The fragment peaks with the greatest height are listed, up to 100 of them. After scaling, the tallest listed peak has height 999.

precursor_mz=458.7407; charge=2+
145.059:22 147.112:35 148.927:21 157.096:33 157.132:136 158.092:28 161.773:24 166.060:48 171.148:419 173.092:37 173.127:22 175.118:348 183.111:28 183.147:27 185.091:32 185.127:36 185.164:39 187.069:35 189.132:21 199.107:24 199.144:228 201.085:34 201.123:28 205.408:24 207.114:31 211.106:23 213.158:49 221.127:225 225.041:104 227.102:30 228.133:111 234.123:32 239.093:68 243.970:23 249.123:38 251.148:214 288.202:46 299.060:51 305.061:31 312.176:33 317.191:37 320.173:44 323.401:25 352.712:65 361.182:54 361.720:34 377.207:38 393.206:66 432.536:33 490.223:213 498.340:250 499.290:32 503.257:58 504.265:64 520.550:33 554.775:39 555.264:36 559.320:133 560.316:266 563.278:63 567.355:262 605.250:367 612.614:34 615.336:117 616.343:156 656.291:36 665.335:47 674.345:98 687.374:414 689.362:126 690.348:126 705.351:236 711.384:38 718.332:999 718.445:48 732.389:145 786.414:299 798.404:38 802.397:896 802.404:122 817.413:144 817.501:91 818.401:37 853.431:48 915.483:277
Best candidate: VVLDEADR - confident
Formula: C38H65N11O15; Theoretical neutral mass: 915.4662 Da; Matched intensity: 28%; Cleavages seen: 5 of 7; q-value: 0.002
Peak labels:
175.118	y1 +R
361.182	y3 +AD
490.223	y4 +E
605.250	y5 +D
718.332	y6 +L
199.144	b2 +VV
158.092	y1-NH3
171.148	a2

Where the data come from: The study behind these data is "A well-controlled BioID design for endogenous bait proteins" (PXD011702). Sample from Homo sapiens. Sample conditions: strain: HCT116; material: cells; treatment: doxorubicin and biotin; dose: doxorubicin 1 µM; biotin 50 µM; time: 24 h; medium: McCoy's 5A with dialyzed FBS; extract: streptavidin enrichment of biotinylated proteins. Digestion was done with trypsin. Instrument | Q Exactive. Fragments with a clear isotope pattern were recalculated as singly charged ions.